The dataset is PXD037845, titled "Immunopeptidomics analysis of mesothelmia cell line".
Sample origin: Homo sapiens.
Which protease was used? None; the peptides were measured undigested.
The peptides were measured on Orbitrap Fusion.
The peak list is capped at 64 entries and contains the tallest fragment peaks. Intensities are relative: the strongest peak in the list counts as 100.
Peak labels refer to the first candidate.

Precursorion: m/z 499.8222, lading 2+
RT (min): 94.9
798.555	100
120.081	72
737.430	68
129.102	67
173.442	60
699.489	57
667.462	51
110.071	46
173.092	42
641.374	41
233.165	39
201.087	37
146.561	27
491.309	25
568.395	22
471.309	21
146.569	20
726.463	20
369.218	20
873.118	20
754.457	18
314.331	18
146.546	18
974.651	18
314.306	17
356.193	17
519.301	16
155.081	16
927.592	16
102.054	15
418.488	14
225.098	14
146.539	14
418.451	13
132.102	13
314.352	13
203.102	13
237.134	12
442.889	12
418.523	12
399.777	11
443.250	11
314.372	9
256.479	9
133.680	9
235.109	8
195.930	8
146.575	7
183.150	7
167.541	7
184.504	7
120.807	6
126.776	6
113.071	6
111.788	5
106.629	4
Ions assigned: y1 +L at 132.10; y6 at 699.49; y7 +V at 798.56; y7^2+ at 399.78; y8 +E at 927.59; b2 +AE at 201.09; b6 at 641.37; b7 +L at 754.46; b7-NH3 at 737.43; b7-NH3^2+ at 369.22; a2 at 173.09; a7 at 726.46; parent-NH3^2+ at 491.31; E immonium at 102.05
Proposed sequence: AEVGRKLLL (0.99)
Modified residues: none
Monoisotopic mass: 997.6284 Da
Matched intensity: 38%
Bonds covered: 6 of 8
Species: Homo sapiens